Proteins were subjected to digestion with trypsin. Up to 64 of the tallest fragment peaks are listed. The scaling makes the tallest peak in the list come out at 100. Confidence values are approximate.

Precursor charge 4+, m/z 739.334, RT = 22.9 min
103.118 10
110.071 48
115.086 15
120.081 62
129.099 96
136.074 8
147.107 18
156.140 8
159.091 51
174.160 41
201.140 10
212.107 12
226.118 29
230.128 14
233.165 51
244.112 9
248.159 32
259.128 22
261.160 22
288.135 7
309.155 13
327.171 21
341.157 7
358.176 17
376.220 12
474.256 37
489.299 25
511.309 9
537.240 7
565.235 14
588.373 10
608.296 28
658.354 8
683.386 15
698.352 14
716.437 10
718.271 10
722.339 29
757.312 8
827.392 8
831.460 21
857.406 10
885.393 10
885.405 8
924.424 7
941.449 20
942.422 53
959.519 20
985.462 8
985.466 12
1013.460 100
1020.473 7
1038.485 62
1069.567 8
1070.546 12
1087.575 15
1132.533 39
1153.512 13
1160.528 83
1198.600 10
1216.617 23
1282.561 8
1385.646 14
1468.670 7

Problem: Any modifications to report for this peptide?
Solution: None.

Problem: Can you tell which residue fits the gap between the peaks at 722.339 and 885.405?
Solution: A difference of 163.066 is observed; it matches tyrosine (Y), residue mass 163.063.

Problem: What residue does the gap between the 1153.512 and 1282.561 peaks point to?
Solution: The spacing comes out at 129.049. That corresponds to glutamate (E), residue mass 129.043.

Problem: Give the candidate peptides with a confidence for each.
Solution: HGYIHNYGAFPQTWEDPNESHPETK [very high, 99%]

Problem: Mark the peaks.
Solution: 110.071 is Imm-H; 120.081 is Imm-F; 136.074 is Imm-Y; 159.091 is Imm-W; 226.118 is int PQ; 248.159 is y(2); 288.135 is int TW; 474.256 is y(4); 565.235 is int PNESH; 608.296 is b(5); 698.352 is y(6); 722.339 is b(6); 757.312 is int PQTWED; 827.392 is y(7); 857.406 is a(7); 885.405 is b(7); 924.424 is b(8)-18; 942.422 is b(8); 985.466 is a(9); 1013.460 is b(9); 1020.473 is y(9)-18; 1038.485 is y(9); 1132.533 is a(10); 1153.512 is y(10); 1160.528 is b(10); 1282.561 is y(11); 1385.646 is b(12); 1468.670 is b(13)-18

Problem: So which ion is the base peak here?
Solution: Peak at m/z 1013.460, assigned b(9): the first 9 residues (HGYIHNYGA), charge 1+.